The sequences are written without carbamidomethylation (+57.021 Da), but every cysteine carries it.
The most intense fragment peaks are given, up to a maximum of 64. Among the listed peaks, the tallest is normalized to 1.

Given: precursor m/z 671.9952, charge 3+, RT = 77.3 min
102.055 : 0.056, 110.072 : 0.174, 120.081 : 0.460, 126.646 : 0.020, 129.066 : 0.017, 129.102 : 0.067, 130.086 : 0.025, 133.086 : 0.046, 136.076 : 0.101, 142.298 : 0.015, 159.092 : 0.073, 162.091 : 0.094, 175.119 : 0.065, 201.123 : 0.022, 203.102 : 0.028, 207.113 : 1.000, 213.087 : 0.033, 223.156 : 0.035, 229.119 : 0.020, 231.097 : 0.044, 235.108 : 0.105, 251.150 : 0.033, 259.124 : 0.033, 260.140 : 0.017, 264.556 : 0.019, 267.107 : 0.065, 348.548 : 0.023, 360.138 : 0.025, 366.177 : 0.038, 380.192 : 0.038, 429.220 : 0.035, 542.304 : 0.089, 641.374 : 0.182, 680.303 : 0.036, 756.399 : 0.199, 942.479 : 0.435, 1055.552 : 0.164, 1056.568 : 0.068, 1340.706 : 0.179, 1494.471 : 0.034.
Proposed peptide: SFETEVEHLWDVIH[+15.9949]TR
How sure: 0.75
Annotated peaks:
  102.06 E immonium
  110.07 H immonium
  120.08 F immonium
  159.09 W immonium
  175.12 y1
  201.12 internal EV-CO
  203.10 internal ET-CO
  207.11 a2
  213.09 internal ET-H2O
  223.16 internal HL-CO
  229.12 internal EV
  231.10 internal ET
  235.11 b2
  251.15 internal HL
  267.11 internal EH
  360.14 internal ETE
  366.18 internal VEH
  380.19 internal EHL
  429.22 y3
  542.30 y4
  641.37 y5
  756.40 y6
  942.48 y7

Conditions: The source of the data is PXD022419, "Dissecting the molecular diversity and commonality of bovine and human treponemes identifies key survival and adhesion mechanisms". Experimental condition: material: cell pellet. Proteolysis: trypsin. Tandem mass spectra were obtained on Q Exactive.